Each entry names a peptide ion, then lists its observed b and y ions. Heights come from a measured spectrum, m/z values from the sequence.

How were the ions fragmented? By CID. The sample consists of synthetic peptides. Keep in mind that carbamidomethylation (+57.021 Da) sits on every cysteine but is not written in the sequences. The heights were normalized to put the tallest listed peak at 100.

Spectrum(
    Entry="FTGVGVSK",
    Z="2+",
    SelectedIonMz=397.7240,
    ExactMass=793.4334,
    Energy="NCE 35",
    peaks={147.113: (2, "y1"), 234.145: (7, "y2"), 245.155: (1, "y5^2"), 249.123: (35, "b2"), 306.145: (2, "b3"), 324.190: (1, "y7^2"), 333.213: (1, "y3"), 390.235: (16, "y4"), 405.213: (2, "b4"), 462.235: (1, "b5"), 489.303: (5, "y5"), 546.325: (100, "y6"), 561.303: (2, "b6"), 647.372: (18, "y7"), 648.335: (5, "b7")}
)

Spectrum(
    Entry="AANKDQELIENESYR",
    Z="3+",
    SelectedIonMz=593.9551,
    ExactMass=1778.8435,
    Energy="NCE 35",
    peaks={175.119: (1, "y1"), 193.113: (1, "b4^2"), 257.124: (1, "b3"), 334.654: (4, "y5^2"), 338.182: (18, "y2"), 379.177: (5, "b7^2"), 385.219: (6, "b4"), 399.175: (12, "y6^2"), 425.214: (37, "y3"), 435.719: (64, "b8^2"), 455.717: (19, "y7^2"), 492.261: (96, "b9^2"), 500.246: (6, "b5"), 512.259: (9, "y8^2"), 554.257: (20, "y4"), 556.783: (77, "b10^2"), 576.780: (4, "y9^2"), 613.804: (17, "b11^2"), 628.305: (5, "b6"), 640.810: (1, "y10^2"), 668.300: (64, "y5"), 678.326: (32, "b12^2"), 698.323: (1, "y11^2"), 757.348: (25, "b7"), 762.370: (3, "y12^2"), 797.342: (100, "y6"), 803.373: (7, "b14^2"), 819.392: (19, "y13^2"), 870.432: (65, "b8"), 910.427: (31, "y7"), 983.516: (18, "b9"), 1023.511: (2, "y8"), 1112.558: (4, "b10"), 1152.553: (1, "y9"), 1226.601: (1, "b11")}
)

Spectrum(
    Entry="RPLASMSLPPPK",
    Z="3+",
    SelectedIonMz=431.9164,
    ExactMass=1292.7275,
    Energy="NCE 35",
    peaks={147.113: (6, "y1"), 171.113: (2, "y3^2"), 184.126: (1, "b3^2"), 219.639: (16, "y4^2"), 219.645: (16, "b4^2"), 244.166: (4, "y2"), 254.161: (5, "b2"), 263.161: (2, "b5^2"), 276.181: (5, "y5^2"), 319.697: (12, "y6^2"), 328.681: (10, "b6^2"), 341.218: (11, "y3"), 367.245: (3, "b3"), 372.197: (15, "b7^2"), 385.217: (7, "y7^2"), 428.733: (1, "y8^2"), 428.739: (1, "b8^2"), 438.271: (100, "y4"), 438.282: (100, "b4"), 464.252: (1, "y9^2"), 477.265: (6, "b9^2"), 520.794: (3, "y10^2"), 525.314: (11, "b5"), 525.792: (11, "b10^2"), 551.355: (8, "y5"), 569.320: (2, "y11^2"), 574.318: (5, "b11^2"), 638.387: (17, "y6"), 656.355: (11, "b6"), 743.387: (8, "b7"), 769.428: (2, "y7"), 856.460: (4, "y8"), 856.471: (4, "b8"), 1040.581: (1, "y10"), 1050.576: (1, "b10")}
)

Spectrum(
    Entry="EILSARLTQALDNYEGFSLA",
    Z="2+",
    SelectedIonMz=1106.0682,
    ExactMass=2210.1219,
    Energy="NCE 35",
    peaks={356.218: (1, "b3"), 437.239: (2, "y4"), 443.250: (3, "b4"), 494.261: (12, "y5"), 514.287: (1, "b5"), 542.311: (6, "b10^2"), 598.854: (8, "b11^2"), 623.304: (21, "y6"), 656.367: (3, "b12^2"), 670.388: (10, "b6"), 713.388: (4, "b13^2"), 783.472: (24, "b7"), 786.367: (39, "y7"), 794.920: (14, "b14^2"), 849.428: (10, "y15^2"), 859.441: (11, "b15^2"), 884.520: (54, "b8"), 887.952: (18, "b16^2"), 900.410: (31, "y8"), 928.463: (17, "y17^2"), 961.486: (68, "b17^2"), 1005.002: (41, "b18^2"), 1012.579: (93, "b9"), 1015.437: (43, "y9"), 1041.547: (15, "y19^2"), 1061.544: (72, "b19^2"), 1083.616: (79, "b10"), 1128.521: (11, "y10"), 1196.700: (100, "b11"), 1199.558: (42, "y11"), 1311.727: (51, "b12"), 1327.616: (17, "y12"), 1425.770: (37, "b13"), 1541.748: (3, "y14"), 1588.833: (47, "b14"), 1697.849: (7, "y15"), 1717.875: (34, "b15"), 1768.886: (1, "y16"), 1774.897: (7, "b16"), 1855.918: (5, "y17"), 1921.965: (11, "b17"), 1969.003: (6, "y18")}
)

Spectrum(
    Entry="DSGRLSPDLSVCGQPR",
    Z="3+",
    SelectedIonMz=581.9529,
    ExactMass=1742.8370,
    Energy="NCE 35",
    peaks={175.119: (1, "y1"), 200.619: (1, "y3^2"), 203.066: (1, "b2"), 208.598: (1, "b4^2"), 229.130: (1, "y4^2"), 260.088: (1, "b3"), 272.172: (21, "y2"), 309.145: (13, "y5^2"), 357.182: (1, "b7^2"), 358.679: (15, "y6^2"), 400.230: (5, "y3"), 402.195: (8, "y7^2"), 414.696: (2, "b8^2"), 416.189: (1, "b4"), 457.252: (37, "y4"), 471.238: (16, "b9^2"), 514.754: (34, "b10^2"), 516.251: (1, "y9^2"), 529.273: (2, "b5"), 564.288: (28, "b11^2"), 564.777: (27, "y10^2"), 608.293: (3, "y11^2"), 616.305: (6, "b6"), 617.282: (100, "y5"), 644.304: (33, "b12^2"), 664.835: (1, "y12^2"), 672.814: (7, "b13^2"), 713.358: (1, "b7"), 716.351: (19, "y6"), 736.844: (48, "b14^2"), 742.886: (1, "y13^2"), 785.370: (3, "b15^2"), 803.383: (9, "y7"), 814.912: (1, "y15^2"), 828.385: (3, "b8"), 916.467: (1, "y8"), 941.469: (8, "b9"), 1028.501: (8, "b10"), 1031.494: (1, "y9"), 1127.569: (7, "b11"), 1128.547: (4, "y10"), 1215.579: (1, "y11")}
)

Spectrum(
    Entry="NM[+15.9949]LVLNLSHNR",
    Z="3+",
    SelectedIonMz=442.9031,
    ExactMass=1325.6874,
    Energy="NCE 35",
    peaks={145.085: (1, "y2^2"), 175.119: (1, "y1"), 213.614: (2, "y3^2"), 257.130: (2, "y4^2"), 262.086: (29, "b2"), 289.162: (2, "y2"), 370.694: (10, "y6^2"), 375.170: (9, "b3"), 426.221: (11, "y3"), 427.236: (43, "y7^2"), 474.238: (4, "b4"), 476.770: (53, "y8^2"), 513.253: (7, "y4"), 519.774: (1, "b9^2"), 533.312: (100, "y9^2"), 587.322: (2, "b5"), 606.830: (7, "y10^2"), 626.337: (2, "y5"), 701.365: (4, "b6"), 740.380: (2, "y6"), 814.449: (1, "b7"), 853.464: (1, "y7")}
)

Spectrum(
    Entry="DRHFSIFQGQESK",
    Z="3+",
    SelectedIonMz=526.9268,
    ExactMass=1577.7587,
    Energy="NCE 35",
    peaks={182.097: (1, "y3^2"), 205.101: (1, "b3^2"), 234.145: (19, "y2"), 246.127: (2, "y4^2"), 272.135: (7, "b2"), 278.635: (12, "b4^2"), 322.151: (40, "b5^2"), 338.667: (4, "y6^2"), 363.187: (5, "y3"), 378.693: (31, "b6^2"), 409.194: (22, "b3"), 412.201: (44, "y7^2"), 452.227: (64, "b7^2"), 468.743: (9, "y8^2"), 491.246: (15, "y4"), 512.259: (19, "y9^2"), 516.257: (94, "b8^2"), 544.767: (7, "b9^2"), 548.267: (100, "y5"), 556.263: (13, "b4"), 585.793: (5, "y10^2"), 608.797: (10, "b10^2"), 643.295: (35, "b5"), 654.323: (4, "y11^2"), 673.318: (53, "b11^2"), 676.326: (67, "y6"), 716.834: (8, "b12^2"), 732.373: (2, "y12^2"), 756.379: (62, "b6"), 823.394: (70, "y7"), 903.447: (12, "b7"), 936.479: (10, "y8"), 1023.511: (6, "y9"), 1031.506: (1, "b8"), 1088.527: (1, "b9"), 1170.579: (1, "y10"), 1432.660: (1, "b12")}
)

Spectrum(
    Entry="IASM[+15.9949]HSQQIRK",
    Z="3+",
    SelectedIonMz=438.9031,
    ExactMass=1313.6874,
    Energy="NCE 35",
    peaks={147.113: (1, "y1"), 152.111: (1, "y2^2"), 185.128: (7, "b2"), 208.653: (1, "y3^2"), 272.160: (3, "b3"), 303.214: (1, "y2"), 322.147: (1, "b6^2"), 380.227: (4, "y6^2"), 416.298: (1, "y3"), 419.196: (2, "b4"), 448.757: (2, "y7^2"), 450.206: (1, "b8^2"), 506.748: (1, "b9^2"), 522.274: (2, "y8^2"), 544.357: (2, "y4"), 556.255: (1, "b5"), 565.790: (100, "y9^2"), 584.798: (3, "b10^2"), 601.309: (40, "y10^2"), 643.287: (1, "b6"), 672.415: (1, "y5"), 759.447: (1, "y6"), 771.345: (1, "b7"), 896.506: (1, "y7"), 899.404: (1, "b8"), 1012.488: (1, "b9"), 1043.542: (1, "y8")}
)

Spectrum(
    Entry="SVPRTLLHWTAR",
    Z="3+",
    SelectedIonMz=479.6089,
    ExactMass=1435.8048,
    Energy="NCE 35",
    peaks={174.106: (1, "y3^2"), 175.119: (2, "y1"), 187.108: (5, "b2"), 246.156: (1, "y2"), 267.145: (1, "y4^2"), 271.158: (1, "b5^2"), 284.160: (1, "b3"), 327.700: (1, "b6^2"), 335.675: (17, "y5^2"), 347.204: (11, "y3"), 384.242: (2, "b7^2"), 392.217: (2, "y6^2"), 440.262: (1, "b4"), 452.772: (19, "b8^2"), 533.283: (38, "y4"), 541.309: (1, "b5"), 545.811: (2, "b9^2"), 577.333: (1, "y9^2"), 596.335: (2, "b10^2"), 625.859: (100, "y10^2"), 631.854: (1, "b11^2"), 654.393: (4, "b6"), 670.342: (7, "y5"), 675.394: (1, "y11^2"), 767.477: (19, "b7"), 783.426: (1, "y6"), 904.536: (2, "b8"), 997.558: (1, "y8"), 1090.616: (1, "b9")}
)